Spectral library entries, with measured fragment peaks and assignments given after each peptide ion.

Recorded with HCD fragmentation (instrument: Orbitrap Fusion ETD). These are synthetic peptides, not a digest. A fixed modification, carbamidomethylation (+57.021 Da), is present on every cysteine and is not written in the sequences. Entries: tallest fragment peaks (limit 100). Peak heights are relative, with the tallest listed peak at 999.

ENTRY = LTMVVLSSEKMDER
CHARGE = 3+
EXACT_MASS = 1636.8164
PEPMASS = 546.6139
idx        m/z (Th)   int        Annotation
-------------------------------------------
1          101.071    44
2          102.055    50         immonium E
3          104.053    146        immonium M
4          120.081    252
5          129.102    399
6          130.086    108
7          133.043    50
8          136.076    335
9          142.123    210
10         143.118    411
11         147.113    164
12         147.470    49
13         152.107    104
14         157.097    94
15         169.134    89
16         171.113    213
17         171.150    55
18         173.128    91
19         175.119    257        y1
20         178.220    100
21         185.165    95
22         187.144    999        a2
23         197.128    168        b2-H2O
24         199.144    90
25         199.180    45
26         201.123    129
27         203.121    267
28         204.135    57
29         205.100    214
30         213.159    84
31         215.139    532        b2
32         229.118    53
33         231.116    252
34         233.094    167
35         234.145    172
36         240.134    121
37         243.135    117
38         250.118    120
39         304.161    670        y2
40         317.219    124
41         328.169    189        b3-H2O
42         330.184    235        int. MVV
43         332.165    134        int. TMV
44         339.685    104
45         434.234    124
46         436.745    86
47         487.324    55
48         491.220    254        y8²⁺
49         514.782    44
50         518.276    210
51         537.288    46
52         537.760    43
53         540.275    53
54         540.608    114        prec-H2O³⁺
55         550.232    86         y4
56         563.280    128
57         568.238    117
58         574.822    156
59         575.320    198
60         597.295    765        y10²⁺
61         600.414    54
62         606.329    162
63         625.343    562
64         625.844    649
65         645.366    52
66         645.872    59
67         646.830    595        y11²⁺
68         647.820    100
69         678.336    150
70         680.340    202
71         680.842    303
72         689.866    524
73         690.366    700
74         692.319    170
75         703.397    43
76         712.349    887        y12²⁺
77         746.401    155
78         746.905    181
79         747.421    163
80         748.391    105
81         753.876    46         y13-H2O²⁺
82         754.376    54         y13-H2O²⁺ iso1
83         759.365    104
84         760.379    49
85         761.874    43
86         762.382    117
87         762.875    513        y13²⁺
88         767.864    133
89         769.389    56
90         791.383    113
91         792.409    137
92         807.370    55         y6
93         877.430    351
94         894.392    188        y7
95         921.449    230
96         981.431    624        y8
97         1094.521   460        y9
98         1120.537   107
99         1193.600   187        y10
100        1194.585   125        y10 iso1
Certainty: 0.99

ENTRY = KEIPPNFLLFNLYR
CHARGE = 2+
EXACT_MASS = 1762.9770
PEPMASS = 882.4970
idx        m/z (Th)   int        Annotation
-------------------------------------------
1          101.107    20         a1
2          129.102    64
3          154.860    12
4          154.971    13
5          175.119    27         y1
6          178.210    16
7          181.133    26
8          183.149    12         int. IP-CO
9          197.165    42
10         211.143    13         int. IP
11         212.102    10         int. PN
12         240.134    80         b2-H2O
13         243.116    87
14         258.145    37         b2
15         336.193    14
16         343.235    27         a3
17         353.218    87         b3-H2O
18         354.201    25         b3-NH3
19         355.198    22
20         371.229    229        b3
21         440.287    14         a4
22         450.271    15         b4-H2O
23         451.266    10         y3
24         456.225    11         int. PPNF
25         468.281    22         b4
26         565.312    14         y4
27         569.308    12         int. PPNFL
28         648.857    45         y10²⁺
29         682.392    14         int. PPNFLL
30         688.871    17         y11-NH3²⁺
31         689.378    19         y11-NH3²⁺ iso1
32         697.279    15
33         697.384    999        y11²⁺
34         712.377    34         y5
35         753.934    24         y12²⁺
36         825.461    44         y6
37         873.977    29         prec-NH3²⁺
38         938.547    39         y7
39         1085.612   30         y8
40         1199.665   22
41         1296.711   131        y10
42         1376.740   14         y11-NH3
43         1393.763   350        y11
44         1506.854   26         y12
45         1521.841   23
46         1635.905   15
Certainty: 0.99

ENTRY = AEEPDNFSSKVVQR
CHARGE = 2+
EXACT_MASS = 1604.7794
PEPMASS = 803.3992
idx        m/z (Th)   int        Annotation
-------------------------------------------
1          102.055    17         immonium E
2          129.102    10
3          173.092    74         a2
4          175.119    57         y1
5          178.215    37
6          201.087    213        b2
7          213.087    21         int. PD
8          303.178    46         y2
9          327.129    44         int. PDN
10         330.127    60         b3
11         402.245    101        y3
12         446.204    10
13         474.197    11         int. PDNF
14         475.775    10         y8²⁺
15         501.312    75         y4
16         532.796    108        y9²⁺
17         585.232    19
18         590.308    23         y10²⁺
19         629.412    35         y5
20         629.830    30         y11-H2O²⁺
21         630.323    101        y11-NH3²⁺
22         638.835    999        y11²⁺
23         656.258    17         b6
24         685.832    17
25         694.351    230        y12-H2O²⁺
26         703.356    154        y12²⁺
27         716.441    61         y6
28         758.874    10         y13-H2O²⁺
29         767.873    24         y13²⁺
30         785.390    34
31         785.881    29
32         794.392    81         prec-H2O²⁺
33         794.886    117        prec-NH3²⁺
34         950.542    86         y8
35         1064.584   67         y9
36         1179.619   44         y10
37         1180.587   18
38         1204.543   10         b11
39         1259.625   29
40         1276.662   188        y11
41         1405.704   20         y12
Certainty: 0.99